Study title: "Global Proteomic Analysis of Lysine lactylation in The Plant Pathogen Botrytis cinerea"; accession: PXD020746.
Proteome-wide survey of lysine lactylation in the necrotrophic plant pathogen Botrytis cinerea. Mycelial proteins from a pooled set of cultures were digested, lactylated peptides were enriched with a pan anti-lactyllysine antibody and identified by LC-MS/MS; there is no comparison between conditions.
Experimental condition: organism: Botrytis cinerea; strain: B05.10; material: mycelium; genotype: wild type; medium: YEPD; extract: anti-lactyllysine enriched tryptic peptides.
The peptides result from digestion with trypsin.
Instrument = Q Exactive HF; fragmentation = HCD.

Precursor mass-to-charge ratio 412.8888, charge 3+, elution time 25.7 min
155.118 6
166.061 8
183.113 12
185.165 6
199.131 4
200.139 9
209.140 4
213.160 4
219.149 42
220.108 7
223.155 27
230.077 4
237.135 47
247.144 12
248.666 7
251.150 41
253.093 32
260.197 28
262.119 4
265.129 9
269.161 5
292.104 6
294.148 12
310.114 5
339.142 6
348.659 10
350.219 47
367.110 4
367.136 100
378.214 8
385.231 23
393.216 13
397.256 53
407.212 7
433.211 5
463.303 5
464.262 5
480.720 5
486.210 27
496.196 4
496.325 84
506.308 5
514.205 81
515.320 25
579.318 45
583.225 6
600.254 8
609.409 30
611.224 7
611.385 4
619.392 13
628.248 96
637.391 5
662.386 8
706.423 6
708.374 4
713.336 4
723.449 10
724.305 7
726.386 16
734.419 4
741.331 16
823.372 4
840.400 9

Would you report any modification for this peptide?
No, none.

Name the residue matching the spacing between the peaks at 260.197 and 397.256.
Between the peaks lies a gap of 137.059, matching histidine (H), for which the residue mass is 137.059.

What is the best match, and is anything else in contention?
HDGGFNIVHIK (confidence 0.99)

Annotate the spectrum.
185.165 -> int. IV-CO; 199.131 -> y3++; 209.140 -> int. VH-CO; 213.160 -> int. IV; 223.155 -> int. HI-CO; 230.077 -> int. DGG; 237.135 -> int. VH; 248.666 -> y4++; 251.150 -> int. HI; 253.093 -> b2+; 260.197 -> y2+; 262.119 -> int. FN; 292.104 -> b3-H2O+; 310.114 -> b3+; 339.142 -> a4+; 350.219 -> int. IVH; 367.136 -> b4+; 397.256 -> y3+; 407.212 -> p-NH3+++; 463.303 -> int. IVHI; 464.262 -> int. NIVH; 480.720 -> b9-NH3++; 486.210 -> a5+; 496.196 -> b5-H2O+; 496.325 -> y4+; 514.205 -> b5+; 600.254 -> a6+; 609.409 -> y5+; 611.224 -> b6-NH3+; 628.248 -> b6+; 706.423 -> y6-NH3+; 713.336 -> a7+; 723.449 -> y6+; 724.305 -> b7-NH3+; 741.331 -> b7+; 823.372 -> b8-NH3+; 840.400 -> b8+

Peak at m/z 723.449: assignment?
m/z 723.449, ion y6+, the last 6 residues (NIVHIK), charge 1+.

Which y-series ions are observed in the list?
y2, y3, y4, y5 and y6.

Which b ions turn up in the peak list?
b2, b3, b4, b5, b6, b7 and b8.